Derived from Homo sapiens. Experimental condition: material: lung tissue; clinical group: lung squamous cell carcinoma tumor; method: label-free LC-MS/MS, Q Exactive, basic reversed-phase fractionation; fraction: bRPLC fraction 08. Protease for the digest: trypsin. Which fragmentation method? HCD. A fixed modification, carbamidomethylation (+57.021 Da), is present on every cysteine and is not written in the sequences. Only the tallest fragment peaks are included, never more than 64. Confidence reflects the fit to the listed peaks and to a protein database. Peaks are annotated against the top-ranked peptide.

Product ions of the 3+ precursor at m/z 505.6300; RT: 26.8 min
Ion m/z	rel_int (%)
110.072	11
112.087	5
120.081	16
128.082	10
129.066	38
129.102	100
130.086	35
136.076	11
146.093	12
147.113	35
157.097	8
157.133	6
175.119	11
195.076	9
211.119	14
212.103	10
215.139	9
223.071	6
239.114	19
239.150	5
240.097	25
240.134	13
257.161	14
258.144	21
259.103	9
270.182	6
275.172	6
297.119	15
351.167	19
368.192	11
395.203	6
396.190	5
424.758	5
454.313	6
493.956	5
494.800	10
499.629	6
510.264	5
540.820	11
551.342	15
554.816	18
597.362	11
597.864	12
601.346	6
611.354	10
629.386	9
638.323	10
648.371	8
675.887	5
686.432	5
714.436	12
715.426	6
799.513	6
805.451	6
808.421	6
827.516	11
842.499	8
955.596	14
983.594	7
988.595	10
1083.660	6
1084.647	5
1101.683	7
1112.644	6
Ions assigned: 147.113 = y1 +K, 275.172 = y2 +Q, 648.371 = y5 +PYL, 988.595 = y8 +ALR, 494.800 = y8(2+), 1101.683 = y9 +L, 551.342 = y9(2+), 629.386 = y11(2+) +GV, 129.102 = y1-18, 130.086 = y1-17, 257.161 = y2-18, 258.144 = y2-17, 1084.647 = y9-17, 239.114 = b2-18, 240.097 = b2-17, 297.119 = b3-17, 395.203 = b4-18, 396.190 = b4-17, 424.758 = b8-18(2+), 554.816 = b10-18(2+), 611.354 = b11-18(2+), 499.629 = prec-17(3+), 270.182 = internal GVL, 454.313 = internal LALR, 112.087 = Imm-R-17, 136.076 = Imm-Y
Peptide call: QQGVLALRPYLQK via the M+1 peak (85%)
Share of listed intensity explained: 52% | Cleavages seen: 6 of 12 | Protein match: Methionine--tRNA ligase, cytoplasmic (MARS1, P56192) | Location: 192-204 | Precursor neutral mass: 1513.868 Da (M+1 peak)